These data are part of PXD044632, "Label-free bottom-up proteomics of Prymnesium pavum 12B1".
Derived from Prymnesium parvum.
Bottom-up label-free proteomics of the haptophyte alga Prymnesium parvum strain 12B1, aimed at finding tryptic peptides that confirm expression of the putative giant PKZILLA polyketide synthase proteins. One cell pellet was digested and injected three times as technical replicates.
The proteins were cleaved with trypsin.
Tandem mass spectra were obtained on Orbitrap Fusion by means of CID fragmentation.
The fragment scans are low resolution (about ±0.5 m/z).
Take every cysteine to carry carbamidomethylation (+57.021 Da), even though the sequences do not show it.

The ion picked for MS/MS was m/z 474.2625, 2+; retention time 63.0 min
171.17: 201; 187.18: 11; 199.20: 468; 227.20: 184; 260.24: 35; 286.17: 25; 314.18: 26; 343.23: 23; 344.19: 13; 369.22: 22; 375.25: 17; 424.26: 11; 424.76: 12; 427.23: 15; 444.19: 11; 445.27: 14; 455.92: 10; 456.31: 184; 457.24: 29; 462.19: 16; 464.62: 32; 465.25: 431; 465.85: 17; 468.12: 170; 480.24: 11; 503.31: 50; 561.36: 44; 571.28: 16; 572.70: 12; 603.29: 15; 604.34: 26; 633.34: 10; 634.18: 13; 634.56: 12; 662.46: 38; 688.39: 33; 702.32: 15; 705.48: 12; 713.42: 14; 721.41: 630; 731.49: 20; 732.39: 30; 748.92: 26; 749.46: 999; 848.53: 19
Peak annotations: 721.41 [y7], 199.20 [a2], 465.25 [parent-H2O²⁺], 227.20 [b2], 503.31 [y5], 260.24 [y2], 688.39 [b7], 314.18 [b3], 286.17 [a3]
Proposed sequence: LISMGADLK, 99%
Modified residues: none | Molecular formula: C41H74N10O13S | Calculated mass: 946.5158 Da | Error: -5.6 ppm | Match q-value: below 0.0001 | Source protein: Ankyrin repeat domain-containing protein (AB1Y20_021219, A0AB34JKX2) | Location: 124-132 | Organism: Prymnesium parvum | Precursor neutral mass: 946.510 Da